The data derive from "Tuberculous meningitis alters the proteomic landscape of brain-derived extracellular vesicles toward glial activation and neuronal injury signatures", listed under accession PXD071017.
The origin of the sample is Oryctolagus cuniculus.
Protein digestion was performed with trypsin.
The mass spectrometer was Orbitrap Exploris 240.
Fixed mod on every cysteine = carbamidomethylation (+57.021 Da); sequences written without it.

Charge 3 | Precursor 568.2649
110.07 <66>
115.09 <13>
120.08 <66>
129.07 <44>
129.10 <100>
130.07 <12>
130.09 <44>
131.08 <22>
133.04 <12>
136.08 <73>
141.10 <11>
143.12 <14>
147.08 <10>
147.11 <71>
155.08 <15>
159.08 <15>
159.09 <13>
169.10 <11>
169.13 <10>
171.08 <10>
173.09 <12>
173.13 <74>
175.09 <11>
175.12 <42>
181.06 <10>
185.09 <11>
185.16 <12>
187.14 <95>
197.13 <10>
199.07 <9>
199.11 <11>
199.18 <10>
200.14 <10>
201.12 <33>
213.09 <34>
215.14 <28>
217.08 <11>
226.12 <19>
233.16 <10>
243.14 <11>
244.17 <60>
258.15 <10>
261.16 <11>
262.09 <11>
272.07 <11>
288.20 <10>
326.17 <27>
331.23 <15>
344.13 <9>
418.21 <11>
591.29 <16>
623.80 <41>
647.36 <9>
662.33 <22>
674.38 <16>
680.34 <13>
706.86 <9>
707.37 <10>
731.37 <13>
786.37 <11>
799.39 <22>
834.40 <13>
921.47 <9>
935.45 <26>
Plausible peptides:
1) ECTLETAVHASGWNK	0.90
Modified residues: only the fixed ones
Elemental formula: C72H111N21O25S
Monoisotopic mass: 1701.7781 Da
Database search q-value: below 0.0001
From protein: BCL2 like 13 (BCL2L13, G1TB74)
Explained peaks: y1-H2O = 129.10, y1 = 147.11, imm(H) = 110.07, y1-NH3 = 130.09, y2^2 = 131.08, y6 = 662.33, y7 = 799.39, y5 = 591.29, imm(W) = 159.09, imm(C(cam)) = 133.04, b2-H2O = 272.07, a2 = 262.09, y2 = 261.16, y13^2 = 707.37